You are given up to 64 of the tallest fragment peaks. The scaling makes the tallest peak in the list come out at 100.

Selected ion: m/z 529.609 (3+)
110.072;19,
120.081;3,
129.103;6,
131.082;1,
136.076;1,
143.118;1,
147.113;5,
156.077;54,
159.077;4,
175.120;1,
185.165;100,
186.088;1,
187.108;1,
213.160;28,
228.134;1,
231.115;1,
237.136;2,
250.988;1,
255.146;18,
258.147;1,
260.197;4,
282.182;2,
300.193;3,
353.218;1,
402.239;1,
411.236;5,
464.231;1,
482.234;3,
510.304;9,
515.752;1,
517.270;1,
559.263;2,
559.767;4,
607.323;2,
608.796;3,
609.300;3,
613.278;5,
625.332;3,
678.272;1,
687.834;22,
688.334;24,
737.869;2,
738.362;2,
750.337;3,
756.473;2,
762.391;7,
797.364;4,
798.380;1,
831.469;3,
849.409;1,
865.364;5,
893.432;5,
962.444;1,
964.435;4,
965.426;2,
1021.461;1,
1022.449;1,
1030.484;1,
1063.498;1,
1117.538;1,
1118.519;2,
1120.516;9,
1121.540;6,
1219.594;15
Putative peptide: LVSAVSHMHDVGVVH, very high
Modified residues: none
Formula: C69H111N21O20S
Calculated monoisotopic mass: 1585.8035 Da
Share of listed intensity explained: 75%
Cleavages seen: 12 of 14
From protein: Ribosomal protein S6 kinase alpha-5 (RPS6KA5, O75582)
Position in protein: 528-542
Species: Homo sapiens
Precursor neutral mass: 1585.805 Da
Matched peaks:
110.072: Imm-H
131.082: int. SA-CO
156.077: y1
159.077: int. SA
185.165: a2
187.108: int. VS
213.160: b2
237.136: y2-H2O
255.146: y2
258.147: int. VSA
282.182: b3-H2O
300.193: b3
353.218: b4-H2O
411.236: y4
510.304: y5
515.752: y9^2
559.263: y10^2
607.323: y6-H2O
608.796: y11^2
609.300: y11^2 iso1
625.332: y6
687.834: y13^2
688.334: y13^2 iso1
762.391: y7
893.432: y8
1030.484: y9

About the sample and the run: Sample: Homo sapiens. Ions fragmented via HCD.